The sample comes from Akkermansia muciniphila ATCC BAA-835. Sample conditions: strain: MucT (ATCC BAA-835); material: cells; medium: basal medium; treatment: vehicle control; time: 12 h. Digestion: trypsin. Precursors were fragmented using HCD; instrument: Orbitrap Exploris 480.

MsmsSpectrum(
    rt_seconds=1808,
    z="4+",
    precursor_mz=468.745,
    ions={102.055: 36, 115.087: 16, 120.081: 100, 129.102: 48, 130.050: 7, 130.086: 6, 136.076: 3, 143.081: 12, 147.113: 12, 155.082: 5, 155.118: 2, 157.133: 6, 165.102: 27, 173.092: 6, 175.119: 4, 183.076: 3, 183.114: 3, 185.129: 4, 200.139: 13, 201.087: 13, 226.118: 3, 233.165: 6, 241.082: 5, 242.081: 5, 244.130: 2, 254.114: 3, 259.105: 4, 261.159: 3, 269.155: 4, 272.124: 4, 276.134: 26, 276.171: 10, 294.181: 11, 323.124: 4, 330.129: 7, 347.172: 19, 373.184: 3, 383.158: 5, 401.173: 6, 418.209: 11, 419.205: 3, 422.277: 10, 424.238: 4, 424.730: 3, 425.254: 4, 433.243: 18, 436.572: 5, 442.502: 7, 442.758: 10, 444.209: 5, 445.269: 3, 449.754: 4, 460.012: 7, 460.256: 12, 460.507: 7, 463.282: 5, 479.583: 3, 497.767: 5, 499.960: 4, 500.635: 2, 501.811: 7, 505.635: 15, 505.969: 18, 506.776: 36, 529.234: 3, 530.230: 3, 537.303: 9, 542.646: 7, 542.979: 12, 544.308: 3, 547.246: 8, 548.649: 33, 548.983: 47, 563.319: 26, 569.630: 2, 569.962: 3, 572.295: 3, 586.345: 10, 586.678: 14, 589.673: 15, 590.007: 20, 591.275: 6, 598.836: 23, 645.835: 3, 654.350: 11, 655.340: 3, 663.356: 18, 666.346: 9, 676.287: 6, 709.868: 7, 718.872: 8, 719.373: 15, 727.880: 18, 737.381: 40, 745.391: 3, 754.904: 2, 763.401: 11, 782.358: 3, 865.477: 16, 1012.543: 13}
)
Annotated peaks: y1 (147.11); y2 (294.18); y3 (422.28); y4 (537.30); y4^2 (269.16); y5 (666.35); y6 (737.38); y7 (865.48); y7^2 (433.24); y8 (1012.54); y8^2 (506.78); y9^2 (563.32); y10^2 (598.84); y11^2 (663.36); y12^2 (727.88); y13^2 (763.40); b2 (276.13); b3 (347.17); b4 (418.21); b5 (547.25); b6 (676.29); y1-18 (129.10); y1-17 (130.09); y2-18 (276.17); y6-18 (719.37); y7-18^2 (424.24); y7-17^2 (424.73); y8-18^2 (497.77); y11-18^2 (654.35); y12-18^2 (718.87); b2-17 (259.11); internal AA-28 (115.09); internal AA (143.08); internal AL-28 (157.13); internal AE-28 (173.09); internal AE-18 (183.08); internal AL (185.13); internal KA (200.14); internal AE (201.09); internal LF-28 (233.17); internal DK (244.13); internal AAE-18 (254.11); internal LF (261.16); internal AAE (272.12); internal AEE (330.13); internal KAED (444.21); imm. E (102.06); imm. F (120.08)
First choice: FQAAEEALFKAEDKFK - 0.99
Molecular formula: C87H130N20O26; Calculated monoisotopic mass: 1870.9465 Da; Explained intensity: 63%; Bond coverage: 14 of 15; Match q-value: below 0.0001; Protein: Uncharacterized protein (Amuc_0126, B2ULS6); Protein positions: 684-699; Measured neutral mass: 1870.951 Da; Residues whose order the peaks leave open: F1-Q2